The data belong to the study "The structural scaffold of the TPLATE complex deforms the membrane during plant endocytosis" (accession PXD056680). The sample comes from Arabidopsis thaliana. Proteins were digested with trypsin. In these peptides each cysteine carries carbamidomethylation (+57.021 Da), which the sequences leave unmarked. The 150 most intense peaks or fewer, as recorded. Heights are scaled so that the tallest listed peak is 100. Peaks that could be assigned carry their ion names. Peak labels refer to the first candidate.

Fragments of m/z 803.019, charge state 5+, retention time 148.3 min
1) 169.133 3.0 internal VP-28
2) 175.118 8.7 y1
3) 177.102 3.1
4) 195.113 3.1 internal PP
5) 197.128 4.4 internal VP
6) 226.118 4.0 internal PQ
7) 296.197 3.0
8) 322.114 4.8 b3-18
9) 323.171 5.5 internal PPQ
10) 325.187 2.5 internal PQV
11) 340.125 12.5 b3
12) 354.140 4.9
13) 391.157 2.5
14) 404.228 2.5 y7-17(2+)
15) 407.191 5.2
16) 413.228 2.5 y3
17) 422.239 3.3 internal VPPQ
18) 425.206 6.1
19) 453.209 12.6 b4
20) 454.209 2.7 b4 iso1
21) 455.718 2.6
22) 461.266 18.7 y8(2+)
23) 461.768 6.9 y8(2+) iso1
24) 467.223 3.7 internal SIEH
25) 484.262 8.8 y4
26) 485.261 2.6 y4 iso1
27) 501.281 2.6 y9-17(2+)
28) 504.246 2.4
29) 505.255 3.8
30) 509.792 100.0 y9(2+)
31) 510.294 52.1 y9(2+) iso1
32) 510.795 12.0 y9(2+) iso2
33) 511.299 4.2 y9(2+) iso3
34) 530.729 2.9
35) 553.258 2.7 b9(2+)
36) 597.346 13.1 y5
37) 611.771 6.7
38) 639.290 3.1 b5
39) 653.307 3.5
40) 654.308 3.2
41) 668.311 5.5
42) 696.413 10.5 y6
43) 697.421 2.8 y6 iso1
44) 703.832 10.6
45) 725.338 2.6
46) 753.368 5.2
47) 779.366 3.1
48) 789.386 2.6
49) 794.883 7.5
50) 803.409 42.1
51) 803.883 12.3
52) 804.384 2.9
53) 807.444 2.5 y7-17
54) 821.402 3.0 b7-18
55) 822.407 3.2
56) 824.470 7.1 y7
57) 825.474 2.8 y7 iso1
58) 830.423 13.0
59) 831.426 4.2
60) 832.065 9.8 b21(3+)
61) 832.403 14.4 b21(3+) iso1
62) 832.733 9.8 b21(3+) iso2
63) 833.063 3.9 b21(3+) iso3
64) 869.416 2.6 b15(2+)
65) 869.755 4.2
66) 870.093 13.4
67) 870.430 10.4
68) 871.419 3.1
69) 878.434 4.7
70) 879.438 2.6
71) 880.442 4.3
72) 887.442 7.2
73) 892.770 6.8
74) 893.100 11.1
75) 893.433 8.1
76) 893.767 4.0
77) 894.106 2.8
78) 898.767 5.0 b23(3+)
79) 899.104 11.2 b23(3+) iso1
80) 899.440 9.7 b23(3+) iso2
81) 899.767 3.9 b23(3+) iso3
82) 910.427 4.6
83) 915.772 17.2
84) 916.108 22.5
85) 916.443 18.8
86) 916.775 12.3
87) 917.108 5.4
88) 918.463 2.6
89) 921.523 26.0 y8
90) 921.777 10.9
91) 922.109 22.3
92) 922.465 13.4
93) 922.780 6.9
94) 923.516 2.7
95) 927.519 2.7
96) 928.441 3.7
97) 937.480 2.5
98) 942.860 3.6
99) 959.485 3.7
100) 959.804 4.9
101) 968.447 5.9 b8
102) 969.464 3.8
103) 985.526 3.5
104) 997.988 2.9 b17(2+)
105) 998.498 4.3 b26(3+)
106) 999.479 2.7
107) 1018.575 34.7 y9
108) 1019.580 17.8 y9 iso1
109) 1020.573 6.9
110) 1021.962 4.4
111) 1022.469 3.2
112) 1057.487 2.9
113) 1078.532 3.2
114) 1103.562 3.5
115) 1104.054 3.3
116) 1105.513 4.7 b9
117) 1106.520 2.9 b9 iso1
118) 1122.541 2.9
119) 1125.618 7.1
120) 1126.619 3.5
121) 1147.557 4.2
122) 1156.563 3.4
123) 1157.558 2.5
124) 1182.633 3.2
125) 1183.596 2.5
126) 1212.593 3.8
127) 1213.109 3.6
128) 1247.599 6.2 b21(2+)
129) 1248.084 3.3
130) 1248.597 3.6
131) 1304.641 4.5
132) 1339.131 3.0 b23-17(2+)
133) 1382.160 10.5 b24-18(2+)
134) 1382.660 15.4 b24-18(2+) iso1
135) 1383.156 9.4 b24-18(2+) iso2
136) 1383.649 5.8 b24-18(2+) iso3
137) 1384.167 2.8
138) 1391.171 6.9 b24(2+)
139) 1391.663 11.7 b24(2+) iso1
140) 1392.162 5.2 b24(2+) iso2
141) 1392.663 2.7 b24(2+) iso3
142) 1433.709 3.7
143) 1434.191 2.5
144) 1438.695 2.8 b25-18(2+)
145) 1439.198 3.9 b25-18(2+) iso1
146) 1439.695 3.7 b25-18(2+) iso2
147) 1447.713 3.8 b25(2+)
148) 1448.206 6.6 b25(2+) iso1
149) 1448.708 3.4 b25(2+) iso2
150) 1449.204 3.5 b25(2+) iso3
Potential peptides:
* DSHIWSIEHPTYSALTRPLCELSSLVPPQVLATHR 99%
Mods: only the fixed ones; Calculated monoisotopic mass: 4010.0473 Da; Bond coverage: 19 of 34